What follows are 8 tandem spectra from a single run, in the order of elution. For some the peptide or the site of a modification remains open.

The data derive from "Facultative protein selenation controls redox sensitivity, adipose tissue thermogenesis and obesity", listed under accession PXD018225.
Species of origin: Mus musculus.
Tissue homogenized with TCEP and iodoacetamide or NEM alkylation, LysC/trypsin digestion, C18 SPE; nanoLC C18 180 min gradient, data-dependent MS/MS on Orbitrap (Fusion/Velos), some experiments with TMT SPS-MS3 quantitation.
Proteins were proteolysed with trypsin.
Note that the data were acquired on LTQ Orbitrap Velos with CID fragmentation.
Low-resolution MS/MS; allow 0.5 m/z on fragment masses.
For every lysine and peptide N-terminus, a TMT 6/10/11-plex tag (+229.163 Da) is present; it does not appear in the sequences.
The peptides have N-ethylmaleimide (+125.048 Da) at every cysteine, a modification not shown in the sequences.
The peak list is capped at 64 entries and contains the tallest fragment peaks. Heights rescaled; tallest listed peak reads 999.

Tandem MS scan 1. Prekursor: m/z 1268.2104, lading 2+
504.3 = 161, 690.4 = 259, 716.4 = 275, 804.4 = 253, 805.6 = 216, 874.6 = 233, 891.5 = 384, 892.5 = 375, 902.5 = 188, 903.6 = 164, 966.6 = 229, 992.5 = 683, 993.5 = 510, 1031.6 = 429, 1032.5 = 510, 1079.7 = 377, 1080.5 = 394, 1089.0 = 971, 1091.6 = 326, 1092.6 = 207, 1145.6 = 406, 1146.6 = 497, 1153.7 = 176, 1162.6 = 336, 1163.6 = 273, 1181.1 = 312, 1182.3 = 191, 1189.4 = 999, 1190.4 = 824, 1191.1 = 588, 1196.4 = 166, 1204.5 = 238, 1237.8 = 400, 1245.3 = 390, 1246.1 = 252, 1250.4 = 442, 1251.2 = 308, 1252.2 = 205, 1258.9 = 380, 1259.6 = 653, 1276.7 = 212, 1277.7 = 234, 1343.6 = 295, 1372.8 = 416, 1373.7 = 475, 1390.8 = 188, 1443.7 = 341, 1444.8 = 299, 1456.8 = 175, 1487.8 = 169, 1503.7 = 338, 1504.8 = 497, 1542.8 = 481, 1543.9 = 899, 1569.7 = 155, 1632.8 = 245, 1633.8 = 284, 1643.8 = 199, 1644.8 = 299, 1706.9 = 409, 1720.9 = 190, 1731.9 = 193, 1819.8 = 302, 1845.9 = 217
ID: EKWENLNAVTSNWQK at M+1 - about even; EKWENLN(+0.98)AVTSNWQK - less likely; EKWENLNAVTSN(+0.98)WQK - less likely; EKWEN(+0.98)LNAVTSNWQK - less likely
The 1 Da shift has two readings: isotope or deamidation.
Peak identities under the best match: y_2 at 504.3, y_3 at 690.4, b_2 at 716.4, y_4 at 804.4, a_3 at 874.6, y_5 at 891.5, b_3 at 902.5, y_6 at 992.5, y_6 M+1 at 993.5, b_4 at 1031.6, y_7 at 1091.6, y_7 M+1 at 1092.6, b_5 at 1145.6, y_8 at 1162.6, y_8 M+1 at 1163.6, p-H2O++ at 1258.9, y_9 at 1276.7, b_7 at 1372.8, b_8 at 1443.7, b_8 M+1 at 1444.8, y_11 at 1503.7, b_9 at 1542.8, y_12 at 1632.8, y_12 M+1 at 1633.8, b_10 at 1643.8

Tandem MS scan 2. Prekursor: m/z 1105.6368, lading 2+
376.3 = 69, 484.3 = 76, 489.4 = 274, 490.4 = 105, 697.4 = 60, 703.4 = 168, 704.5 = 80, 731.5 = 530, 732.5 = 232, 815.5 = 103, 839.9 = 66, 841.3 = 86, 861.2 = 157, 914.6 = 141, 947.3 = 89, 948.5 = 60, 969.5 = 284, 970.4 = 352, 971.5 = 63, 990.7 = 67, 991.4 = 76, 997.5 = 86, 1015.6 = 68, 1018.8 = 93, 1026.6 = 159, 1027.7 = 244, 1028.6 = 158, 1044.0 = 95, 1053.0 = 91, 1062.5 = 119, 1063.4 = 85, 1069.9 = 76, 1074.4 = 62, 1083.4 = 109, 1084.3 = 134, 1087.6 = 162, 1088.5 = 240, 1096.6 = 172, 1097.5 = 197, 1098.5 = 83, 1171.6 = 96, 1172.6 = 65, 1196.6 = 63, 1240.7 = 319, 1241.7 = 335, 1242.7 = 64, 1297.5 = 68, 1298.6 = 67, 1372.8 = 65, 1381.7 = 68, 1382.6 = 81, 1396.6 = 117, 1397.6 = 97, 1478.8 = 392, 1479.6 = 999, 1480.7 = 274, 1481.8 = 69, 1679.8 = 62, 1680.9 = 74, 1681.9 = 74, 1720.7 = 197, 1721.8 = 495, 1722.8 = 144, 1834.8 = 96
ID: SGKPPISDMFSDLK at M+1 - almost certain
Peak identities: y_1 at 376.3, y_2 at 489.4, y_2 M+1 at 490.4, a_3 at 703.4, b_3 at 731.5, b_3 M+1 at 732.5, b_12++ at 861.2, y_13++ at 947.3, y_6 at 969.5, y_7 at 1084.3, y_8 at 1171.6, y_8 M+1 at 1172.6, b_8 at 1240.7, y_10 at 1381.7, y_11 at 1478.8, b_12 at 1720.7

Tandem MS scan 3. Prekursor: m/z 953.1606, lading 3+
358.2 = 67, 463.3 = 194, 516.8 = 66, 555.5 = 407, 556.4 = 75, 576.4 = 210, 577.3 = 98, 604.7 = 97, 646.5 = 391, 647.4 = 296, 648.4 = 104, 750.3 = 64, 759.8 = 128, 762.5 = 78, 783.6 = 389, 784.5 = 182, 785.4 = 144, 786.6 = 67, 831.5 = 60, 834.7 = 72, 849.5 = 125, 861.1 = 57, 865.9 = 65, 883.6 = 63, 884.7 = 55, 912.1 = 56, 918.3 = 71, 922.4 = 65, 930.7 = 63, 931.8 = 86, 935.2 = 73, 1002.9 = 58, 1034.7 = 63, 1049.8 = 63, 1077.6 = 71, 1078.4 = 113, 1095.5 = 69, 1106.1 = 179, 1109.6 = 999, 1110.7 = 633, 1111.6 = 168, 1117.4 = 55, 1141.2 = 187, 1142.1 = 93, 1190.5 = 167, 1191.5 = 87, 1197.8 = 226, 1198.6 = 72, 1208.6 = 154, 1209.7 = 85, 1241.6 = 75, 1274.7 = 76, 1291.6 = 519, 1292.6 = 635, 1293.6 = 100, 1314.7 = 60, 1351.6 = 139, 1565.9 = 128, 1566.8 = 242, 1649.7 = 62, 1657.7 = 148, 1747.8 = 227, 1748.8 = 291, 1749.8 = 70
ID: DTASSASCLTPEMVPEVHAISK at M+1 - almost certain
Peak identities: y_1-H2O at 358.2, y_2 at 463.3, y_8++ at 555.5, y_3 at 576.4, y_3 M+1 at 577.3, y_9++ at 604.7, b_10++ at 646.5, y_4 at 647.4, y_4 M+1 at 648.4, b_12-H2O++ at 750.3, b_12++ at 759.8, b_6 at 762.5, y_12++ at 783.6, y_5 at 784.5, b_7-H2O at 831.5, b_7 at 849.5, y_6 at 883.6, b_8 at 1077.6, y_8 at 1109.6, y_8 M+1 at 1110.7, b_19++ at 1141.2, b_9 at 1190.5, b_9 M+1 at 1191.5, b_20++ or y_20-NH3++ at 1197.8, y_9 at 1208.6, y_9 M+1 at 1209.7, b_10 at 1291.6, y_12 at 1565.9, b_14 at 1747.8, b_14 M+1 at 1748.8

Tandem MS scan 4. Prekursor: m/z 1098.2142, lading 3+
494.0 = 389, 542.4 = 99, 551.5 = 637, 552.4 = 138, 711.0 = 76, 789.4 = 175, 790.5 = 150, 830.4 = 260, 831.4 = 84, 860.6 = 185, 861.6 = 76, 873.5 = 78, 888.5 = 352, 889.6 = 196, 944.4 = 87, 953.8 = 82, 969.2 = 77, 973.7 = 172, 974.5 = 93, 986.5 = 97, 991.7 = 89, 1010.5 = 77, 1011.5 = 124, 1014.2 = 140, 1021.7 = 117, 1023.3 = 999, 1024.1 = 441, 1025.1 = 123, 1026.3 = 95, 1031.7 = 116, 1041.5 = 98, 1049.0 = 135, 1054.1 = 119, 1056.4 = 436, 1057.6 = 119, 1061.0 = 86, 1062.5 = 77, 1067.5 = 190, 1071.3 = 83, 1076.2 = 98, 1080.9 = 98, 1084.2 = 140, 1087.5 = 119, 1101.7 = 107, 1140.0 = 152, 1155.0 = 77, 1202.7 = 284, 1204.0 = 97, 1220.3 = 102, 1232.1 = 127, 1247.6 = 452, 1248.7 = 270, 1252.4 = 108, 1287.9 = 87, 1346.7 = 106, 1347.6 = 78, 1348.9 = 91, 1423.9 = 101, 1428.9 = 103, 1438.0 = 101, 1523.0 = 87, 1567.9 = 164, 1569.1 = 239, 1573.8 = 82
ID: TSNQEVPFDVPELWFGDDRPSLSPSSR at M+1 - more likely than not; TSN(+0.98)QEVPFDVPELWFGDDRPSLSPSSR - less likely
The 1 Da shift has two readings: isotope or deamidation.
Peak identities under the best match: y_9++ at 494.0, y_10++ at 551.5, y_13++ at 711.0, b_5 at 789.4, y_8 at 830.4, y_8 M+1 at 831.4, y_15++ at 860.6, b_6 at 888.5, b_6 M+1 at 889.6, y_17++ at 973.7, y_9 at 986.5, b_15++ at 1010.5, y_18-H2O++ at 1014.2, y_18++ at 1023.3, y_19++ at 1080.9, y_10 at 1101.7, y_21++ at 1202.7, b_9 at 1247.6, b_9 M+1 at 1248.7, y_22++ at 1252.4, b_10 at 1346.7, b_10 M+1 at 1347.6, b_23++ at 1423.9, y_25-H2O++ at 1428.9, y_25++ at 1438.0

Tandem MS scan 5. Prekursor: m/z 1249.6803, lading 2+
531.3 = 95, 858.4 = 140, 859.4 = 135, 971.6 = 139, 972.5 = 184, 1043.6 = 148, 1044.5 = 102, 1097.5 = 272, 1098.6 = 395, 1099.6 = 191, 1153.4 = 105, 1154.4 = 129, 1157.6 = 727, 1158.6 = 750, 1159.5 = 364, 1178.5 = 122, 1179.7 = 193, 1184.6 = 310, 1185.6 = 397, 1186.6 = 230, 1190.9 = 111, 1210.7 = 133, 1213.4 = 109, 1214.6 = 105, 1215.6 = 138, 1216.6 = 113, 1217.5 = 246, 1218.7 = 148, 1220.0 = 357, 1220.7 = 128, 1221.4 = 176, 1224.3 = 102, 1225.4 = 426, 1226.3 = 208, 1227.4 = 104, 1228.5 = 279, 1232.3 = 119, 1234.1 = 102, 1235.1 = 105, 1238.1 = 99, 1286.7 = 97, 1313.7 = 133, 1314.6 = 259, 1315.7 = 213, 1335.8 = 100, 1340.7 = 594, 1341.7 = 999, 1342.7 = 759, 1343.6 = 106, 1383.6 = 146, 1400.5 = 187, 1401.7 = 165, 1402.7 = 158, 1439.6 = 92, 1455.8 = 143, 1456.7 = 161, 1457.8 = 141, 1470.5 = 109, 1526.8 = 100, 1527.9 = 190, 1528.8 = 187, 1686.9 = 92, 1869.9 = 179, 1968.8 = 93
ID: TLSVCIADGVSPGMSGAPLVLR at M+1 - highly likely
Peak identities: b_3 at 531.3, b_5 at 858.4, b_6 at 971.6, y_11 at 1097.5, b_8 at 1157.6, y_12 at 1184.6, b_9 at 1214.6, b_10 at 1313.7, y_14 at 1340.7, y_15 at 1455.8, y_15 M+1 at 1456.7, y_16 at 1526.8

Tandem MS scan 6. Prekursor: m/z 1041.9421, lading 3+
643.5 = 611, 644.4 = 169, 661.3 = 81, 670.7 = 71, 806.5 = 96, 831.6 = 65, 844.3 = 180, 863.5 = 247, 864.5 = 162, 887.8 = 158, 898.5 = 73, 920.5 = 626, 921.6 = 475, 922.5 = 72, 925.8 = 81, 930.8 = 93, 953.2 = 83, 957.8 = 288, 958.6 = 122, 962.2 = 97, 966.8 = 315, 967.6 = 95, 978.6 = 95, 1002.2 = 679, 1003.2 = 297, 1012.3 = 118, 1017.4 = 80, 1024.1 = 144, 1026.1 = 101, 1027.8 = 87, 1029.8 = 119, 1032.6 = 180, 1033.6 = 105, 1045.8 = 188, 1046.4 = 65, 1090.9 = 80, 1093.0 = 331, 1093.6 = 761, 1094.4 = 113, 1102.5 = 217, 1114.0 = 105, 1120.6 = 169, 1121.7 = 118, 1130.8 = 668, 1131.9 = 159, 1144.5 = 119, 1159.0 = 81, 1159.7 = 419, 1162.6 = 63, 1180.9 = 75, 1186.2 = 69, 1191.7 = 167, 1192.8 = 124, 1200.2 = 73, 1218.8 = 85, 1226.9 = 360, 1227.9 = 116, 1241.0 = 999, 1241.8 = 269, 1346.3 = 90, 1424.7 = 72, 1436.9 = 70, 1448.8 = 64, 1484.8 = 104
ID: NISMKPPISFLSSAASLGGYPLGK at M+1 - almost certain
Peak identities: y_4 at 643.5, y_4 M+1 at 644.4, y_5 at 806.5, y_6 at 863.5, y_6 M+1 at 864.5, b_12++ at 887.8, y_7 at 920.5, b_14++ at 966.8, b_15++ at 1002.2, b_5 at 1032.6, y_8 at 1033.6, b_16++ at 1045.8, y_19++ at 1046.4, b_17-H2O++ or b_17-NH3++ at 1093.6, y_9 at 1120.6, y_9 M+1 at 1121.7, b_18++ at 1130.8, b_19++ at 1159.0, y_10 at 1191.7, y_10 M+1 at 1192.8, b_20++ at 1241.0, y_13 at 1436.9

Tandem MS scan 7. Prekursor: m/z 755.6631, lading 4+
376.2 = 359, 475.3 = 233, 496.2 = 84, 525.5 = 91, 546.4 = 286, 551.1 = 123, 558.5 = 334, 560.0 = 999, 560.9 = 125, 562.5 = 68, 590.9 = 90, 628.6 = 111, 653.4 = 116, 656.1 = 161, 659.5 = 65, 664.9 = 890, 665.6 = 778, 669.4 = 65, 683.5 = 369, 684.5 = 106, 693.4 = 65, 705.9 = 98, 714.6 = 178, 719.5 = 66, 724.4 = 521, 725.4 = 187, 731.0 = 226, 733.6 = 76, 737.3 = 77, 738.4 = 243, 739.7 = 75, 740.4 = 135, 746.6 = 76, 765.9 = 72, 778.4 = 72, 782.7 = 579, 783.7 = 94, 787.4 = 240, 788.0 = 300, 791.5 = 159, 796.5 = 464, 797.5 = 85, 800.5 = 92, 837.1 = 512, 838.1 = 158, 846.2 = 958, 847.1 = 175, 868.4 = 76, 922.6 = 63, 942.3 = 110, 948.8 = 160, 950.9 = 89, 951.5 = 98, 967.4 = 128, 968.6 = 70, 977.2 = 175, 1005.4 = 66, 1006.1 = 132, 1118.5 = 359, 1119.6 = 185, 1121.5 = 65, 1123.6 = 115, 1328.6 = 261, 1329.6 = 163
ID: LFYAPTSGGPEELVPIPGNTNYAILR at M+1 - highly likely
Peak identities: y_10++ at 560.0, b_3 at 653.4, y_12++ at 664.9, y_13++ at 714.6, b_4 at 724.4, b_4 M+1 at 725.4, b_13-H2O++ at 787.4, b_13++ at 796.5, b_14-H2O++ at 837.1, b_14++ at 846.2, b_6 at 922.6, y_17++ at 948.8, b_16++ at 951.5, y_18++ at 977.2, y_19++ at 1005.4, y_10 at 1118.5, y_10 M+1 at 1119.6, b_9 at 1123.6, y_12 at 1328.6, y_12 M+1 at 1329.6

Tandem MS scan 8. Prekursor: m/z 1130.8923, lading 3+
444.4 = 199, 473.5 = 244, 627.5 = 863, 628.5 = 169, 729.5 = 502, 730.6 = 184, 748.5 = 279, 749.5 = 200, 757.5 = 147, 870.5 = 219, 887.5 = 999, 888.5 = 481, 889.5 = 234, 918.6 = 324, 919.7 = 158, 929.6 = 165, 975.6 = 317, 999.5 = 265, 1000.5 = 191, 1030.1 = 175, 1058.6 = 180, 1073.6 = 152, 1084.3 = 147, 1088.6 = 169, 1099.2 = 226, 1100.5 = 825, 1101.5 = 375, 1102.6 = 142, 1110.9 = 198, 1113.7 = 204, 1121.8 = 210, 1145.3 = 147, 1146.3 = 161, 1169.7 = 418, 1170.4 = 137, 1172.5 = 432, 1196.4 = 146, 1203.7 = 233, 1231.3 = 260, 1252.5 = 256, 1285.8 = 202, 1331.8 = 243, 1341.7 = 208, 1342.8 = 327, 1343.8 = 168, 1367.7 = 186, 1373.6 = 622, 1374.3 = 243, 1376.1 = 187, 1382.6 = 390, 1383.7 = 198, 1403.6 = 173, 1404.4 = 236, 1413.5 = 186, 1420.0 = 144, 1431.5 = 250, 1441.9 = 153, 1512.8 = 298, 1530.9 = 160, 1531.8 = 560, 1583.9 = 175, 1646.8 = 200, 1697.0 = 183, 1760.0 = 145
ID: EVWLLETPQADDFWCEGEPYPGPK at M+1 - highly likely; EVWLLETPQ(+0.98)ADDFWCEGEPYPGPK - less likely
The 1 Da shift has two readings: isotope or deamidation.
Peak identities under the best match: y_6++ at 444.4, y_2 at 473.5, y_4 at 627.5, y_4 M+1 at 628.5, b_4 at 757.5, b_5 at 870.5, y_6 at 887.5, y_6 M+1 at 888.5, b_6 at 999.5, b_6 M+1 at 1000.5, y_8 at 1073.6, b_7 at 1100.5, b_7 M+1 at 1101.5, y_18++ at 1196.4, y_21++ at 1373.6, b_20++ at 1382.6